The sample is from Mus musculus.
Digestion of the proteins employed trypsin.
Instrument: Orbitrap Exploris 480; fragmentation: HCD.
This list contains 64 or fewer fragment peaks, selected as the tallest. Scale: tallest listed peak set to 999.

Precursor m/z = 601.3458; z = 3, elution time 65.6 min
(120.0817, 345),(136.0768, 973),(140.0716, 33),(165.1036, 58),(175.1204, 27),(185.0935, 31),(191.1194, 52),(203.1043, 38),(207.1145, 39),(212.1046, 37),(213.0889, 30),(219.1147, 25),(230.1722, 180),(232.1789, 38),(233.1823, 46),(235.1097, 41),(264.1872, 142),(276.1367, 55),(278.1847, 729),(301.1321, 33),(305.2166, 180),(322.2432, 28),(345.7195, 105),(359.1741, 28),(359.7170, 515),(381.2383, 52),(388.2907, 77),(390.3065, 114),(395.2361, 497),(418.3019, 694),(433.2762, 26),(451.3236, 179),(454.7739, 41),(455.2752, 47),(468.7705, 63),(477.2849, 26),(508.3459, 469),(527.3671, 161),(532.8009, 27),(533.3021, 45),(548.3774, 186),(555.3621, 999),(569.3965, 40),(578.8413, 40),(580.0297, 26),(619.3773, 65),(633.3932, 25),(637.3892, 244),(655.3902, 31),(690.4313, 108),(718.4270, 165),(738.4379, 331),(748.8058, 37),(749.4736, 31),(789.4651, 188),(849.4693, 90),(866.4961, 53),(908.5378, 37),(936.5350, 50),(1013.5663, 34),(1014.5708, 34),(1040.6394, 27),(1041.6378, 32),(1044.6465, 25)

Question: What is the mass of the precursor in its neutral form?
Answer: The value is 1801.016 Da, the product of (m/z − 1.00728) and 3.

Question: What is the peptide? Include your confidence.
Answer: [+304.2071]-LHYAFQTEGK[+304.2071] (confident)

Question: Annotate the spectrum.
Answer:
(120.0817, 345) imm. F,(136.0768, 973) imm. Y,(140.0716, 33) unassigned,(165.1036, 58) unassigned,(175.1204, 27) unassigned,(185.0935, 31) unassigned,(191.1194, 52) internal AF-CO,(203.1043, 38) unassigned,(207.1145, 39) internal YA-CO,(212.1046, 37) unassigned,(213.0889, 30) unassigned,(219.1147, 25) internal AF,(230.1722, 180) unassigned,(232.1789, 38) unassigned,(233.1823, 46) unassigned,(235.1097, 41) internal YA,(264.1872, 142) unassigned,(276.1367, 55) internal FQ,(278.1847, 729) b2^2,(301.1321, 33) internal HY,(305.2166, 180) cleaved tag,(322.2432, 28) unassigned,(345.7195, 105) unassigned,(359.1741, 28) unassigned,(359.7170, 515) b3^2,(381.2383, 52) unassigned,(388.2907, 77) unassigned,(390.3065, 114) a1,(395.2361, 497) b4^2,(418.3019, 694) b1,(433.2762, 26) unassigned,(451.3236, 179) y1,(454.7739, 41) unassigned,(455.2752, 47) unassigned,(468.7705, 63) b5^2,(477.2849, 26) unassigned,(508.3459, 469) y2,(527.3671, 161) a2,(532.8009, 27) b6^2,(533.3021, 45) unassigned,(548.3774, 186) unassigned,(555.3621, 999) b2,(569.3965, 40) unassigned,(578.8413, 40) unassigned,(580.0297, 26) unassigned,(619.3773, 65) y3-H2O,(633.3932, 25) unassigned,(637.3892, 244) y3,(655.3902, 31) unassigned,(690.4313, 108) a3,(718.4270, 165) b3,(738.4379, 331) y4,(748.8058, 37) unassigned,(749.4736, 31) unassigned,(789.4651, 188) b4,(849.4693, 90) y5-NH3,(866.4961, 53) y5,(908.5378, 37) a5,(936.5350, 50) b5,(1013.5663, 34) y6,(1014.5708, 34) y6 M+1,(1040.6394, 27) unassigned,(1041.6378, 32) unassigned,(1044.6465, 25) unassigned

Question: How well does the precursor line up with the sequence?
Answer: Against the calculated m/z of 601.3413, the error is +7.5 ppm.

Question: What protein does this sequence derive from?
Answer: Ribosomal protein S6 kinase alpha-6 (Rps6ka6, Q7TPS0), residues 158 to 167 (shared; other genes: 5).